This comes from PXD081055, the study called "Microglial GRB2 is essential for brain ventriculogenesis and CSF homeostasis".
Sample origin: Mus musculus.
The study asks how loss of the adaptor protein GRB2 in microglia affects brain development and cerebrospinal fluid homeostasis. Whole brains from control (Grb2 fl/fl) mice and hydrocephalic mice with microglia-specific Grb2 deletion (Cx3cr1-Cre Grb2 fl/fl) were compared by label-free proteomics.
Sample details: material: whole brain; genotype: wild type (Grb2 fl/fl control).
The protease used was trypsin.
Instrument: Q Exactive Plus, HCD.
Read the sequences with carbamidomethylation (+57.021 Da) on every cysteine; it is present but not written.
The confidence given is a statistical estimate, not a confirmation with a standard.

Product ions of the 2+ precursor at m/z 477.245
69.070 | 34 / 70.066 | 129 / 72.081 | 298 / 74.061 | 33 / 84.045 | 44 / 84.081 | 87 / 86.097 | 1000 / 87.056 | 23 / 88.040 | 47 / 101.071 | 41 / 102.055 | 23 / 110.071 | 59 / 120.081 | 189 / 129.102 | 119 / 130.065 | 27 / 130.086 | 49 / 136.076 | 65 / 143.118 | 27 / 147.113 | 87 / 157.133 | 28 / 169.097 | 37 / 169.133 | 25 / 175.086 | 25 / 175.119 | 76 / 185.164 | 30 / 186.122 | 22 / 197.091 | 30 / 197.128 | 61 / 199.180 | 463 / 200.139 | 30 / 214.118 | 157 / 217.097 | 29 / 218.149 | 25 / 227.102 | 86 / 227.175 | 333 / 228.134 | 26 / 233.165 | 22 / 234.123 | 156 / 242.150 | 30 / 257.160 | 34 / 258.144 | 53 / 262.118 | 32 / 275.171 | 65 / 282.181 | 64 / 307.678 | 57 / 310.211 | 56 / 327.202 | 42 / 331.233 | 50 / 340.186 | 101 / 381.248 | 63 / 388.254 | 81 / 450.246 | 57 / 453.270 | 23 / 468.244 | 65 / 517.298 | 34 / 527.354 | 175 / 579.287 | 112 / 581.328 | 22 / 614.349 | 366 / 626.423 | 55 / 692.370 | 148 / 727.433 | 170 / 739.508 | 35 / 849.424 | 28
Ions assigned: y1 +R (175.119), y3 +FQ (450.246), y4 +E (579.287), y5 +L (692.370), b2 +NF (262.118), a1 (87.056), a2 (234.123), p-H2O++ (468.244), imm(E-H2O) (84.045), imm(L/I) (86.097), imm(Q) (101.071), imm(E) (102.055), imm(F) (120.081)
Proposed peptides:
* NFLEFQR | 95%
Mods: none | Formula: C44H64N12O12 | Calculated monoisotopic mass: 952.4767 Da | Bond coverage: 4 of 6 | Protein: Calcium uptake protein 1, mitochondrial (Micu1, Q8VCX5) | Precursor neutral mass: 952.475 Da
Further peaks fit a co-eluting peptide: IIIPEIQK, 2+, precursor 477.31. Ions: y1 (147.113), b2 (227.175), y2 (275.171), y3 (388.254), y4 (517.298), y5 (614.349), y6 (727.433)